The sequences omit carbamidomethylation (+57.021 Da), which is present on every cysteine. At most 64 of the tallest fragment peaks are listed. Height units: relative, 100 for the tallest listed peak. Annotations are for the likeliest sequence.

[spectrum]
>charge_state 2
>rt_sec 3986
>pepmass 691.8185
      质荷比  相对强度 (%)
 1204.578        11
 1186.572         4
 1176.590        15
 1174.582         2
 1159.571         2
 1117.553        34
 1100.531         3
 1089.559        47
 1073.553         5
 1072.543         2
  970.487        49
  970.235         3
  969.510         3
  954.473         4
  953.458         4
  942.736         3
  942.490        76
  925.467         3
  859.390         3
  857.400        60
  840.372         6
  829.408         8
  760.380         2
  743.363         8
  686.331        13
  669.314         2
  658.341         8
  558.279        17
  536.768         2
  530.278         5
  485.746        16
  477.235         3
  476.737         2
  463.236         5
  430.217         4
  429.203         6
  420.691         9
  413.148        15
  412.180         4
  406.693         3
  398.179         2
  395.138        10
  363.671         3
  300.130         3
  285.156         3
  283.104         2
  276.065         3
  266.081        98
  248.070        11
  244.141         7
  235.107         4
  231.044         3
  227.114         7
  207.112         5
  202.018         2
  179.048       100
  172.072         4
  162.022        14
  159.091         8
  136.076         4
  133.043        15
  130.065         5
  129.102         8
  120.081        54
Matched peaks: y1 = 179.048, y2 = 266.081, y3 = 413.148, b2 = 244.141, b3 = 430.217, b4 = 558.279, b5 = 686.331, b6 = 743.363, b7 = 857.400, b7^2 = 429.203, b8 = 970.487, b8^2 = 485.746, b9 = 1117.553, b10 = 1204.578, y2-18 = 248.070, y3-18 = 395.138, b2-17 = 227.114, b5-17 = 669.314, b6-17^2 = 363.671, b7-17 = 840.372, b7-17^2 = 420.691, b8-17 = 953.458, b8-18^2 = 476.737, b8-17^2 = 477.235, b9-17 = 1100.531, b10-18 = 1186.572, a5 = 658.341, a7 = 829.408, a8 = 942.490, a9 = 1089.559, a10 = 1176.590, internal-GN = 172.072, internal-FS-28 = 207.112, internal-FS = 235.107, internal-GNI = 285.156, internal-QGN = 300.130, imm F = 120.081, imm C(cam) = 133.043, imm W = 159.091
Leading candidate: SRWQQGNIFSC
Assignment confidence: 0.99
Modifications: only the fixed ones; Calculated monoisotopic mass: 1381.6197 Da; Mass error: +2.0 ppm; Share of listed intensity explained: 89%; Bonds covered: 9 of 10; Peptide ends: one end was not made by the enzyme

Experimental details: The sample under study is from Homo sapiens. Proteolysis: trypsin. Precursors were fragmented using HCD; instrument: LTQ Orbitrap Elite.